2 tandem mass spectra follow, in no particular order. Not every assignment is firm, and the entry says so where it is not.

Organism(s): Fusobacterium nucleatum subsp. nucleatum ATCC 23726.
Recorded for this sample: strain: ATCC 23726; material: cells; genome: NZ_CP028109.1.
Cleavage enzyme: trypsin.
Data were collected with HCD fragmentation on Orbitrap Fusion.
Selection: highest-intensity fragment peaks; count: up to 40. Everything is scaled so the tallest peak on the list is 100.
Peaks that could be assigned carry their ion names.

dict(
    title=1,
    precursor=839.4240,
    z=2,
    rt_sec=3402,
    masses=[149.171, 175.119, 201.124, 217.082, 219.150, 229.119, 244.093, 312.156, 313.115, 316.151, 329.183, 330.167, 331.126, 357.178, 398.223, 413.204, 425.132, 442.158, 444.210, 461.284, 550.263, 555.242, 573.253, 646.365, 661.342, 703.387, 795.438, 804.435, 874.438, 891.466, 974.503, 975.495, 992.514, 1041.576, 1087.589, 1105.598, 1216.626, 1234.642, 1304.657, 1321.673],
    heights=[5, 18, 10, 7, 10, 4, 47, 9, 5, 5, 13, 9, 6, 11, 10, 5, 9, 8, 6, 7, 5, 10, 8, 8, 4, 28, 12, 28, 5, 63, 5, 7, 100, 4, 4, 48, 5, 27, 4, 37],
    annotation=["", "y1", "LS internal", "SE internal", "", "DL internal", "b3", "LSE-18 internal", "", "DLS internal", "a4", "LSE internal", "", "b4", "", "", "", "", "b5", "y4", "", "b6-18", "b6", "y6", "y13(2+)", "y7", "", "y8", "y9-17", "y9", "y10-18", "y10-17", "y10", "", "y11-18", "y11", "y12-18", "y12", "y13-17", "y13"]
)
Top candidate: GADLSELTSTGGQSAKR
Estimated confidence: possible, 50%
Alternatives: GADLSEITSTGGQSAKR - possible, 50%

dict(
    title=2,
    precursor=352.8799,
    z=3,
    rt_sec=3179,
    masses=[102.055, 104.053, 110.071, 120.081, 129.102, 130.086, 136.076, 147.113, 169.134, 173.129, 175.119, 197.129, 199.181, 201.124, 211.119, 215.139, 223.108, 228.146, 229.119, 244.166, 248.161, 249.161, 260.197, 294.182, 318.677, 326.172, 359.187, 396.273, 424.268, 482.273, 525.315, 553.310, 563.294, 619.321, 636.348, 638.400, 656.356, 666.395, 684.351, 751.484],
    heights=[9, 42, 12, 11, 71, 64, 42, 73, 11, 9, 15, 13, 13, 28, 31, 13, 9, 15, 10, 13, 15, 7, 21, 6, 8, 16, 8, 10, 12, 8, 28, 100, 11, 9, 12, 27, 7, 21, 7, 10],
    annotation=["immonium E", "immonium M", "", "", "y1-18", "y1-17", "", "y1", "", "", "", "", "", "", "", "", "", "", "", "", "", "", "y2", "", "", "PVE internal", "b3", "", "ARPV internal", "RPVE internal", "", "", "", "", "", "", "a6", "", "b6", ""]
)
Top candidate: MARPVEIIK
Estimated confidence: possible, 50%
Alternatives: MARPVEILK - possible, 50%